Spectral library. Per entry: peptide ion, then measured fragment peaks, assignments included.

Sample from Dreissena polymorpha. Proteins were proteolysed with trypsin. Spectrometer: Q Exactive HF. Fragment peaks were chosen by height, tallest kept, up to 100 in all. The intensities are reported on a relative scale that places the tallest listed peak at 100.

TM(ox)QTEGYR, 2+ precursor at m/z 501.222
70.379 14
74.061 17 a1+
84.045 17 E-H2O immonium
84.081 56
86.097 19
90.269 15
101.071 17 Q immonium
110.072 100
129.102 53
150.055 25
151.063 20
157.097 27
175.118 66 y1+
185.092 27 b2-CH4SO+
214.053 23
214.215 69
214.236 18
249.090 22 b2+
395.201 24 y3+
457.288 74
524.247 20 y4+
625.290 60 y5+
736.331 19 y6-NH3+
753.347 92 y6+
Reliability: 99%

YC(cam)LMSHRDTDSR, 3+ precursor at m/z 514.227
110.072 8 H immonium
112.087 1 R-NH3 immonium
116.071 1
117.102 12
119.049 8
120.081 1
129.102 3
130.062 1
133.043 5 C(cam) immonium
136.076 100 Y immonium
143.082 1
143.118 1
147.044 1
158.092 3 y1-NH3+
161.037 1
169.133 4
173.128 1
175.119 12 y1+
181.097 35
188.104 3
207.114 8
214.387 4
216.098 1
217.137 1
225.098 2 SH internal
226.053 1
227.114 1
232.111 4
233.092 3
243.079 4
244.140 2 y2-H2O+
245.124 5 y2-NH3+
246.128 12 C(cam)L-CO internal
260.107 5
262.151 97 y2+
274.123 3 C(cam)L internal
277.142 1
296.106 4 a2+
307.075 5
324.101 10 b2+
384.161 1
435.193 1 y7-NH3++
437.181 1 b3+
443.713 2 y7++
478.226 7 y4+
478.710 1 y8-NH3++
487.227 7 y8++
544.736 1
552.746 12 y9++
555.233 12
583.234 1
609.288 19 y10++
625.264 1
670.260 5
671.284 1
680.795 4 y11-NH3++
689.304 14 y11++
695.341 1
697.341 3
698.352 6
699.344 1
712.301 4
732.324 1 y6-NH3+
740.350 1
750.284 1
767.314 19
771.356 1
811.445 1
826.388 3
843.345 8
869.386 1 y7-NH3+
884.440 1
900.376 1
913.416 4
938.406 1
939.402 1
956.425 25 y8-NH3+
1044.449 1
1087.454 1 y9-NH3+
1116.456 15
Reliability: 99%

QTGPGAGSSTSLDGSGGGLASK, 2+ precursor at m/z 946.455
138.055 66
144.066 10
168.065 16
186.076 14
204.087 36
212.102 16 b2-H2O+
213.050 62
230.114 18 b2+
234.145 47 y2+
255.144 14
283.140 22 GPGA internal
305.182 37 y3+
396.185 40
424.182 95 b5-NH3+
495.218 40 b6-NH3+
512.238 12 b6+
552.237 19 b7-NH3+
589.327 38 y7+
733.385 100 y9+
803.390 41 y19++
848.406 56 y10+
937.451 52 prec-H2O++
961.496 36 y11+
1048.524 41 y12+
1049.526 44 y12+ isotope
1141.521 15 b13-H2O+
1149.571 41 y13+
1236.608 39 y14+
1323.645 20 y15+
1362.660 18 y16-H2O+
1380.679 100 y16+
1381.665 48
1825.780 12
Reliability: 99%

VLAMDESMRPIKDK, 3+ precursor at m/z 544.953
127.087 37
129.102 31 y1-H2O+
130.086 17 y1-NH3+
147.112 20 y1+
157.134 10 LA-CO internal
175.090 32 AM-CO internal
185.128 11 LA internal
185.165 100 a2+
203.085 9 AM internal
213.160 35 b2+
213.219 12
217.082 3 ES internal
226.119 4
244.129 4 y2-H2O+
245.078 3 DE internal
245.114 4 y2-NH3+
247.074 11 MD internal
262.139 34 y2+
318.113 8 AMD internal
339.240 4 PIK internal
390.234 11 y3+
487.778 4 y8++
543.291 3 y9-H2O++
552.296 4 y9++
552.791 3
600.372 10 y5+
609.810 10 y10++
675.325 16 y11++
675.837 4
702.338 3 y12-NH3++
710.850 25 y12++
711.343 18
713.406 4
767.391 3 y13++
821.326 9
828.428 4
846.454 4
887.518 4 y7+
957.485 18
974.547 15 y8+
975.511 4
1003.454 8
1031.481 4
1072.509 11
1090.501 4
1103.589 10 y9+
1159.558 17
1200.632 3
1203.551 4
1218.611 26 y10+
1274.594 12
1292.604 4
Reliability: 99%

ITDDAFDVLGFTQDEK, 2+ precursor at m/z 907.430
127.086 9
129.102 61 y1-H2O+
130.086 13 y1-NH3+
133.043 11
136.076 67
138.055 15
142.123 11
147.113 31 y1+
159.091 10
175.118 34
178.053 11
185.093 10
187.144 29 a2+
197.128 15 b2-H2O+
201.123 39
210.026 50
214.204 30
214.225 13
215.138 37 b2+
217.080 8 TD internal
229.117 14
235.108 13
240.134 11
258.145 12 y2-H2O+
276.156 15 y2+
302.098 29 DDA internal
332.108 38 TDD internal
334.141 11 DAF internal
350.133 9
391.183 15 y3+
403.147 33 TDDA internal
519.235 13 y4+
607.308 32
620.286 42 y5+
712.300 10
714.311 10
762.336 9
767.356 13 y6+
824.379 100 y7+
905.486 10
937.452 68 y8+
1036.533 32 y9+
1133.607 13
1151.552 37 y10+
1298.617 31 y11+
Reliability: 99%